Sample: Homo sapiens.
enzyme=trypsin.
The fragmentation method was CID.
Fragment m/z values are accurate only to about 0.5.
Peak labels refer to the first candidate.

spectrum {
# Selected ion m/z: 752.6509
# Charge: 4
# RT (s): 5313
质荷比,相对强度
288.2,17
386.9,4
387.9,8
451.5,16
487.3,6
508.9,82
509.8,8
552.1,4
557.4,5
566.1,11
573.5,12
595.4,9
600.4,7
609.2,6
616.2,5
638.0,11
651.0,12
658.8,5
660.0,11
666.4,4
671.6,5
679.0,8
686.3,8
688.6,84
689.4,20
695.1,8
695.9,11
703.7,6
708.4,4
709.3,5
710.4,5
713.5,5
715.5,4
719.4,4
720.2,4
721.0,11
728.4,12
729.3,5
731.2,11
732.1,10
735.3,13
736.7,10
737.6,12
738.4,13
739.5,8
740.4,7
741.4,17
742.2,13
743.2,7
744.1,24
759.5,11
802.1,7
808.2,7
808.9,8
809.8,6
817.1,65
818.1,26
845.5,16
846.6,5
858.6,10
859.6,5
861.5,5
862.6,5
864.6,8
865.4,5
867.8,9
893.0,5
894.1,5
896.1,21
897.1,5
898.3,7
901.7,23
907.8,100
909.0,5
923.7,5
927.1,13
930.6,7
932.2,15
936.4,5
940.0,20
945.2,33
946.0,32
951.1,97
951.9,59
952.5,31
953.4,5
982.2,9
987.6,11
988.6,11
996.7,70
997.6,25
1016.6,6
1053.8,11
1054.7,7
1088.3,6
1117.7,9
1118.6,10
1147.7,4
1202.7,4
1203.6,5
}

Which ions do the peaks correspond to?
288.2: y_2+, 451.5: b_4++, 508.9: b_5++ or y_6++, 566.1: b_6++, 573.5: y_7++, 638.0: y_8++, 660.0: b_8++, 688.6: y_9++, 715.5: b_2+, 759.5: b_10++, 817.1: b_11++, 845.5: y_12++, 858.6: b_12-H2O++ or b_17-H2O+++, 864.6: b_17+++, 867.8: b_12++, 896.1: y_13++, 901.7: b_4+, 907.8: b_18+++, 932.2: b_13++, 940.0: y_14++, 945.2: b_19+++, 987.6: b_14-H2O++ or y_15-H2O++, 996.7: y_15++ or b_14++, 1117.7: b_16++, 1118.6: y_17++

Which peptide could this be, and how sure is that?
[TMT6plex]-K[TMT6plex]QGEDNSTAQDTEELEK[TMT6plex]EIR [0.99]

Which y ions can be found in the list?
y2, y7, y8, y9, y12, y13, y14 and y17.

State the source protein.
Protein LYRIC (MTDH, Q86UE4), residues 451 to 470.

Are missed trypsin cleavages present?
Missed sites: 2, after K1 and K17.

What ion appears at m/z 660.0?
The ion b_8++ gives the peak at m/z 660.0; it corresponds to the first 8 residues (KQGEDNST), charge 2+.